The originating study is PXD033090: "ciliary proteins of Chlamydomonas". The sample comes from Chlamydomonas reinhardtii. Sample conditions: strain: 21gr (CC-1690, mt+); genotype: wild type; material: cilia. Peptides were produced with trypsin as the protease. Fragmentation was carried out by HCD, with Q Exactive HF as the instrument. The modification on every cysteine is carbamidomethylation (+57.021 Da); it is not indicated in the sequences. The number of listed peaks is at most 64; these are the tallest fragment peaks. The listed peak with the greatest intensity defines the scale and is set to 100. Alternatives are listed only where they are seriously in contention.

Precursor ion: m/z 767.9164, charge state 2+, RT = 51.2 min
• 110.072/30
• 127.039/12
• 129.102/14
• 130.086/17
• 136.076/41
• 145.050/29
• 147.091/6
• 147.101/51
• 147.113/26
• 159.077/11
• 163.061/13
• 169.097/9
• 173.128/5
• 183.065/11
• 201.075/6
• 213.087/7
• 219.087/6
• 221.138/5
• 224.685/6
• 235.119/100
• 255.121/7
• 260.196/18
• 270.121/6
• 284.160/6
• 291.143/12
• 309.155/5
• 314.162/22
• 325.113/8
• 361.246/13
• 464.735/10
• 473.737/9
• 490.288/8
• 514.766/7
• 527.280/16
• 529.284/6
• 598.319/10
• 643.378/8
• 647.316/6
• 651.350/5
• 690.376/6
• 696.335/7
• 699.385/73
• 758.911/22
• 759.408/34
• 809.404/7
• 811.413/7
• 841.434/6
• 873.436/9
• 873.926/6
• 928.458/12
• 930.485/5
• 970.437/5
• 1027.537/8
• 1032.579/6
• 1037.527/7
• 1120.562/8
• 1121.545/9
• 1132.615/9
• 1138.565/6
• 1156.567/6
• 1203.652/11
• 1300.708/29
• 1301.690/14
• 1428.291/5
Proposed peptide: HPPATAGSNLVETIK
Estimated confidence: very strong
Modified residues: none | Elemental formula: C67H111N19O22 | Calculated monoisotopic mass: 1533.8151 Da | Bonds covered: 9 of 14 | Observed mass: 1533.818 Da
Annotation:
b2: 235.119
y14(2+): 699.385
parent-17(2+): 759.408
immonium H: 110.072
y13: 1300.708
y1: 147.113
parent-18(2+): 758.911
b3-18: 314.162
y2: 260.196
y1-17: 130.086
y1-18: 129.102
y3: 361.246
b10-18: 928.458
y12: 1203.652
b10-18(2+): 464.735
b10(2+): 473.737
y11: 1132.615
internal-PA: 169.097
y4: 490.288
b11-18: 1027.537
b11-17(2+): 514.766
y14-18(2+): 690.376
b12-18: 1156.567